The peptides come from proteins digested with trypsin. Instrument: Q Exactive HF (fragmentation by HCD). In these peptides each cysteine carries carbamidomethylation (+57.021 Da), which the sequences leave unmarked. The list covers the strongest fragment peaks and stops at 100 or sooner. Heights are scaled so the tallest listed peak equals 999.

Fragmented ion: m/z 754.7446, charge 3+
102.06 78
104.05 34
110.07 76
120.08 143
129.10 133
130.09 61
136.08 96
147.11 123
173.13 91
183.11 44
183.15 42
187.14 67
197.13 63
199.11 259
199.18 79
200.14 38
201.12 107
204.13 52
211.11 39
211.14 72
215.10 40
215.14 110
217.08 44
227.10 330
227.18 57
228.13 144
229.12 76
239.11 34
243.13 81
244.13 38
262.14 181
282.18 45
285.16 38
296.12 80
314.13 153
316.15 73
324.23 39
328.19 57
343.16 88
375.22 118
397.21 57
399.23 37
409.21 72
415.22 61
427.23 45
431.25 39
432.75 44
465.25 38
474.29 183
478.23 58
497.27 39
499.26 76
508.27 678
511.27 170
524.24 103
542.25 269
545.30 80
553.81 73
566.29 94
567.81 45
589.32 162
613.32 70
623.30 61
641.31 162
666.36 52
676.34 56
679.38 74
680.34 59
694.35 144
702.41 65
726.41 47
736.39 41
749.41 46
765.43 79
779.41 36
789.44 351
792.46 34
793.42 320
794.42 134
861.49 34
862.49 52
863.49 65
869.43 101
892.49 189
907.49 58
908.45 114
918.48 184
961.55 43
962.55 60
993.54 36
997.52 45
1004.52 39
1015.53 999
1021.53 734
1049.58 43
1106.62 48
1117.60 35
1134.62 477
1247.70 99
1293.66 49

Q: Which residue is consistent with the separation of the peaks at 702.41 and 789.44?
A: The gap comes to 87.03. The residue that fits is serine (S), residue mass 87.03.

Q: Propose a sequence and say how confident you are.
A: LNDITHVVELLPESIDVLDK
Probability correct: 99%

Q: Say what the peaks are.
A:
* 102.06 = E immonium
* 110.07 = H immonium
* 129.10 = y1-H2O
* 130.09 = y1-NH3
* 147.11 = y1
* 173.13 = internal SI-CO
* 183.11 = internal SI-H2O
* 183.15 = internal LP-CO
* 187.14 = internal IT-CO
* 197.13 = internal IT-H2O
* 199.11 = internal PE-CO
* 199.18 = internal LL-CO
* 200.14 = a2
* 201.12 = internal SI
* 211.11 = b2-NH3
* 211.14 = internal LP
* 215.10 = internal DV
* 215.14 = internal IT
* 217.08 = internal ES
* 227.10 = internal PE
* 227.18 = internal LL
* 228.13 = b2
* 229.12 = internal DI
* 239.11 = internal TH
* 243.13 = internal EL
* 244.13 = y2-H2O
* 262.14 = y2
* 296.12 = internal PES-H2O
* 314.13 = internal PES
* 316.15 = internal SID
* 324.23 = internal LLP
* 328.19 = internal VVE
* 343.16 = b3
* 375.22 = y3
* 415.22 = internal SIDV
* 465.25 = internal HVVE
* 474.29 = y4
* 499.26 = y9-H2O²⁺
* 508.27 = y9²⁺
* 511.27 = b9²⁺
* 542.25 = internal PESID
* 567.81 = b10²⁺
* 589.32 = y5
* 641.31 = internal PESIDV
* 666.36 = a6
* 676.34 = b6-H2O
* 694.35 = b6
* 702.41 = y6
* 726.41 = y13-H2O²⁺
* 765.43 = a7
* 789.44 = y7
* 793.42 = b7
* 892.49 = b8
* 918.48 = y8
* 993.54 = a9
* 997.52 = y9-H2O
* 1004.52 = b9-NH3
* 1015.53 = y9
* 1021.53 = b9
* 1106.62 = a10
* 1117.60 = b10-NH3
* 1134.62 = b10
* 1247.70 = b11